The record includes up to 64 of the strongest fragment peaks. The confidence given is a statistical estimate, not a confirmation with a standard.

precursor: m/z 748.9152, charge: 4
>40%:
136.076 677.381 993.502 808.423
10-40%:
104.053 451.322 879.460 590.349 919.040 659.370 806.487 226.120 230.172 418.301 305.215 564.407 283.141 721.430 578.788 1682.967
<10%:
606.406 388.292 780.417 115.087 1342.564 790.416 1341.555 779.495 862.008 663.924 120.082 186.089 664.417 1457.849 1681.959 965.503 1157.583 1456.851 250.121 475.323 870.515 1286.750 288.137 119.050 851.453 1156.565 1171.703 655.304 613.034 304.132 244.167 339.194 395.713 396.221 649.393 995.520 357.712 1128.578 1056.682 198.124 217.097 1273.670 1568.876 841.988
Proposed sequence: [TMTpro]-LGDSMANYPQGLDDK[TMTpro]TNIK[TMTpro] [99%]
Modifications: a TMTpro tag on the N-terminus, a TMTpro tag on K15 and a TMTpro tag on K19
Molecular formula: C112[13C]21H217N27[15N]6O41S
Calculated mass: 2991.6157 Da
Organism: Mus musculus
Observed mass: 2991.632 Da
Annotated peaks: 104.053 is imm M, 136.076 is imm Y, 186.089 is int AN, 198.124 is int PQ-CO, 226.120 is int PQ, 283.141 is int PQG, 305.215 is intact tag, 418.301 is b(1), 451.322 is y(1), 475.323 is b(2), 564.407 is y(2), 590.349 is b(3), 606.406 is y(5)++, 613.034 is y(11)+++, 659.370 is b(4)-H2O, 663.924 is y(6)++, 677.381 is b(4), 721.430 is y(7)++, 779.495 is y(4), 790.416 is b(5)-H2O, 806.487 is y(9)++, 808.423 is b(5), 862.008 is y(10)-NH3++, 870.515 is y(10)++, 879.460 is b(6), 919.040 is y(11)++, 965.503 is a(7), 993.502 is b(7), 1128.578 is a(8), 1156.565 is b(8)

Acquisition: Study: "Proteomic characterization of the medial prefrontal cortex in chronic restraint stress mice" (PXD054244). The sample originates from Mus musculus. Medial prefrontal cortex lysed in SDS buffer with protease inhibitors, reduced with DTT, alkylated with iodoacetamide, acetone precipitated, digested, TMT labelled; LC-MS/MS on Orbitrap Fusion Lumos. Sample conditions: material: medial prefrontal cortex. Enzyme: trypsin. MS used: Orbitrap Fusion Lumos.